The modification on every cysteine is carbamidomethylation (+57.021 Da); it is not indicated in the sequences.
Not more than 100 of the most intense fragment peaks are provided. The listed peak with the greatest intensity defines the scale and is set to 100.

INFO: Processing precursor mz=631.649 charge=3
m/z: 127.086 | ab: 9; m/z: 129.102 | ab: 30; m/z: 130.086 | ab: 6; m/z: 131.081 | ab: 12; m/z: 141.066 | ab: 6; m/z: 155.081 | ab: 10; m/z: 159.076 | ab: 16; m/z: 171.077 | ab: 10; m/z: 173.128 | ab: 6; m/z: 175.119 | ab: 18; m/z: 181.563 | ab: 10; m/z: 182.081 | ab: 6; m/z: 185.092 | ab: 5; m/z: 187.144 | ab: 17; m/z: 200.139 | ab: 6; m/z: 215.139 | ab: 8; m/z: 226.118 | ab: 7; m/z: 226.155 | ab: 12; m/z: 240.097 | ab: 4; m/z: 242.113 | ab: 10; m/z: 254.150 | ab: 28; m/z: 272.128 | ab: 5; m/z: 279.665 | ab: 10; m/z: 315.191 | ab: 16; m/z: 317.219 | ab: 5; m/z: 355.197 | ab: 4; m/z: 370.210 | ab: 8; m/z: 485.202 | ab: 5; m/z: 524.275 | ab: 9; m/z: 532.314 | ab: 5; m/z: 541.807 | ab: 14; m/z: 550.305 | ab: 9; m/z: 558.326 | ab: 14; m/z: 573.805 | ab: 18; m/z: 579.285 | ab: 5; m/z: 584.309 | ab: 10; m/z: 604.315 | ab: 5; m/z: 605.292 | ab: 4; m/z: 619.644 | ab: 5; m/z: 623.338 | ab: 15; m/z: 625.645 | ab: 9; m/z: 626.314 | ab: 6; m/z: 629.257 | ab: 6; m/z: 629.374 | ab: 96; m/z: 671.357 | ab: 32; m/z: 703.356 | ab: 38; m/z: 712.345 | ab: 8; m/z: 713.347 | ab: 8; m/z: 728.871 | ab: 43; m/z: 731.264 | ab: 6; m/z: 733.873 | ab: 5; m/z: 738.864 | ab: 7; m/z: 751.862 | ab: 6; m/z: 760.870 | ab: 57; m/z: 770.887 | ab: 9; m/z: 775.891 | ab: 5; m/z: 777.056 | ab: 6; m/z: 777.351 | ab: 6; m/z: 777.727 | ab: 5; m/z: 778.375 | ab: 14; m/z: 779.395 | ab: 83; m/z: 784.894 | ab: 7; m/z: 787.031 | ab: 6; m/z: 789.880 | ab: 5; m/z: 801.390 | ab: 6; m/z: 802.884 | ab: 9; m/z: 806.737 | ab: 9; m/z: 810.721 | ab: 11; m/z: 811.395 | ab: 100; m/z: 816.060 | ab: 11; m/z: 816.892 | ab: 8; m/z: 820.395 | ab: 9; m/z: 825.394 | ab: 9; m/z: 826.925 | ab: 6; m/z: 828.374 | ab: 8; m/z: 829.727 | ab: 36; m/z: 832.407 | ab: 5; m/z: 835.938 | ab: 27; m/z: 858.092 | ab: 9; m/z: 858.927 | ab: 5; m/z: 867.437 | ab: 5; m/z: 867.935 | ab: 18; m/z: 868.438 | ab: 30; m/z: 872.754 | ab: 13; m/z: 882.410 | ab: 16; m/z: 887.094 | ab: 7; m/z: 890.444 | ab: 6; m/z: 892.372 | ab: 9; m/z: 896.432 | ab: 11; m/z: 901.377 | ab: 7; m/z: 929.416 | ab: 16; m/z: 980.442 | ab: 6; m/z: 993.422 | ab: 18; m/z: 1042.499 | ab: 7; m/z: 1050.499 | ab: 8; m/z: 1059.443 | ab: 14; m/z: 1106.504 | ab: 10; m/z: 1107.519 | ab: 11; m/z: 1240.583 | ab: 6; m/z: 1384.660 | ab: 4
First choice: GTLTDCVVM[Oxidation]RDPQTKR
Confidence in the match: 0.99
Close rivals: nothing close
Mods: oxidation on M9; Chemical formula: C76H133N25O27S2; Theoretical neutral mass: 1891.9244 Da; Explained intensity: 52%; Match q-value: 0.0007; Source protein: Heterogeneous nuclear ribonucleoprotein A3 (HNRNPA3, P51991); Protein positions: 59-74; Protein's organism: Homo sapiens; Cleavage: one end was not made by the enzyme; Order taken from the database: G1-T2, M9-D11, Q13-K15
Explained peaks:
- 175.119: y1
- 532.314: y4
- 629.374: y5
- 315.191: y5++
- 524.275: y8++
- 573.805: y9++
- 623.338: y10++
- 703.356: y11++
- 760.870: y12++
- 811.395: y13++
- 867.935: y14++
- 159.076: b2
- 541.807: y9-CH4SO++
- 671.357: y11-CH4SO++
- 728.871: y12-CH4SO++
- 751.862: y12-H2O++
- 779.395: y13-CH4SO++
- 802.884: y13-NH3++
- 835.938: y14-CH4SO++
- 858.927: y14-H2O++
- 141.066: b2-H2O
- 254.150: b3-H2O
- 355.197: b4-H2O
- 131.081: a2
- 625.645: prec-H2O+++
- 868.438: y14++ isotope

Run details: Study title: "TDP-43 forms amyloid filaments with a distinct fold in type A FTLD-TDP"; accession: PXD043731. The analysed material came from Homo sapiens. Protein cleavage by chymotrypsin. MS instrument: Orbitrap Eclipse | fragmentation: HCD.